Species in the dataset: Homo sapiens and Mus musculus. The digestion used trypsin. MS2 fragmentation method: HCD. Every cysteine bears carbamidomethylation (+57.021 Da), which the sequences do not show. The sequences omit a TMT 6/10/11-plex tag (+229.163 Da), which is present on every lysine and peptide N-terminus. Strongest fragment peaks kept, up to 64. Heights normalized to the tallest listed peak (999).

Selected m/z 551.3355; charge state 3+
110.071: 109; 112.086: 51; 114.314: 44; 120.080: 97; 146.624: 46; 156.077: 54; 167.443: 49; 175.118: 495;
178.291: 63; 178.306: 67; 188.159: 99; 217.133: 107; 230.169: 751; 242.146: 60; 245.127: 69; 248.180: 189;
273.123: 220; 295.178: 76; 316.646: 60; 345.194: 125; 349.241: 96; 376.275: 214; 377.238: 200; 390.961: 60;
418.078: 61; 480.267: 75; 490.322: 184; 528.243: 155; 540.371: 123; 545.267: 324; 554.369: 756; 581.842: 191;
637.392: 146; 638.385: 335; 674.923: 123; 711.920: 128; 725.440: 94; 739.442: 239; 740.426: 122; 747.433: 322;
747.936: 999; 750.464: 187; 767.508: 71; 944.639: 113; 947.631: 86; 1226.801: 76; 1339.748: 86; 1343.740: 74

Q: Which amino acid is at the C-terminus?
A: The residue is arginine (R).

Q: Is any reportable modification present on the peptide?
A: Modifications to report: none.

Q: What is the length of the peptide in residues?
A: A total of 10 residues.

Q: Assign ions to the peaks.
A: [(175.12, "y(1)"), (545.27, "y(5)"), (581.84, "y(8)++"), (638.39, "y(9)++"), (377.24, "b(1)"), (490.32, "b(2)"), (637.39, "b(3)"), (554.37, "b(5)++"), (674.92, "b(8)++"), (739.44, "b(9)++"), (528.24, "y(5)-NH3"), (349.24, "a(1)"), (112.09, "immonium R-NH3"), (120.08, "immonium F"), (230.17, "intact tag")]

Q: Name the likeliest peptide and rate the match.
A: FIFLKPGSER [confident, 99%]